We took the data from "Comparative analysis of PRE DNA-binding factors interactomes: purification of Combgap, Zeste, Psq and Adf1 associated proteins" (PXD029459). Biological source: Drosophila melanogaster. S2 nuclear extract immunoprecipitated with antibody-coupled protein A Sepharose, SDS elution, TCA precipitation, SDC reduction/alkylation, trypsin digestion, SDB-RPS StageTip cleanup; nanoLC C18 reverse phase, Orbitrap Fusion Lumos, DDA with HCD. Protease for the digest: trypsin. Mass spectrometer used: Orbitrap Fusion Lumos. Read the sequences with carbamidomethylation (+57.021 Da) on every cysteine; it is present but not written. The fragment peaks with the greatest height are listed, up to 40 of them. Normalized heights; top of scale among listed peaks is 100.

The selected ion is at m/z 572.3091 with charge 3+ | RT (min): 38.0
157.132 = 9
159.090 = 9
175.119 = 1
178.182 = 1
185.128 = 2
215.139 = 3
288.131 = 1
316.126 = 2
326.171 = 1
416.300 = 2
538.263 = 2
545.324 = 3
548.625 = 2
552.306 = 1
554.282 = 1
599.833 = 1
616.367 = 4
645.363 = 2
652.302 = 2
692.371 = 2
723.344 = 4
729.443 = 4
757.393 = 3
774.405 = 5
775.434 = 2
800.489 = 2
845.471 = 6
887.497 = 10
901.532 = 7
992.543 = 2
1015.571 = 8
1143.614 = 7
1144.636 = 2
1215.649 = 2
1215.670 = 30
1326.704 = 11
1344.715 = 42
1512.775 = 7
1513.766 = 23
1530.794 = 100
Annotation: y1 (175.119) | y3 (416.300) | y5 (645.363) | y6 (774.405) | y7 (887.497) | y9 (1144.636) | y10 (1215.670) | y11 (1344.715) | y12 (1530.794) | b2 (185.128) | y6-NH3 (757.393) | y10-NH3^2 (599.833) | y11-H2O (1326.704) | y12-H2O (1512.775) | y12-NH3 (1513.766) | a2 (157.132) | imm(W) (159.090)
Ranking:
* ALWEAEKLENDKLR	confident, 99%
Precursor mass error: +0.3 ppm | Intensity explained: 79% | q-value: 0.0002 | Precursor neutral mass: 1713.905 Da | Order not shown by the fragments: A1-L2, E6-K7, N10-D11, K12-L13